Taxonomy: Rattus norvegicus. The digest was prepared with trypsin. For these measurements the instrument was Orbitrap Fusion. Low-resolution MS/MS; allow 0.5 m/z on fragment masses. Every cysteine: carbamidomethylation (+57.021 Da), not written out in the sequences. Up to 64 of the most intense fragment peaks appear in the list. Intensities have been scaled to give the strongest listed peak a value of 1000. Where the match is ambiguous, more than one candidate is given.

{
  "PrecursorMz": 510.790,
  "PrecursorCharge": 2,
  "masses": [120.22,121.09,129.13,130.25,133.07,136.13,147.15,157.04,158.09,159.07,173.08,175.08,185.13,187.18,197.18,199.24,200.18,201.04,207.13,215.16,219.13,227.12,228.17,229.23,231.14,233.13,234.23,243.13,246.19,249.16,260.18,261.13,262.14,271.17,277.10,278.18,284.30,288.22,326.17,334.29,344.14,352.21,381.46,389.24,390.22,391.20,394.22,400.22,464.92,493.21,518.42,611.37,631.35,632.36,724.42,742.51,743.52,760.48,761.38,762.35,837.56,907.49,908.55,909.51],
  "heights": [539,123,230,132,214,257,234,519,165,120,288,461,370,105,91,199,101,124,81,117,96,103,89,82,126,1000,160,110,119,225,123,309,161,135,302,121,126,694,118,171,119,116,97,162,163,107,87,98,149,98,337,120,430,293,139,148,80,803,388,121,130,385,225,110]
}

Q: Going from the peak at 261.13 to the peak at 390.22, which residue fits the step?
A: The difference is 129.09, which corresponds to glutamate (E), residue mass 129.04.

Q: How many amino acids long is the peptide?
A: Peptide length = 8 residues.

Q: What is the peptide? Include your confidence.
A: IFELTELR (probable); LKFLEENK (unlikely)
Another sequence also explains some of the peaks.

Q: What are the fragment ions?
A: Imm-F = 120.22; y1-H2O = 157.04; y1 = 175.08; a2 = 233.13; b2-H2O = 243.13; b2 = 261.13; y2-NH3 = 271.17; y2 = 288.22; b3 = 390.22; y3-NH3 = 400.22; y4 = 518.42; y5 = 631.35; y6 = 760.48; y6 isotope = 761.38; y7 = 907.49; y7 isotope = 908.55

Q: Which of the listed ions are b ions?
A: b2 and b3.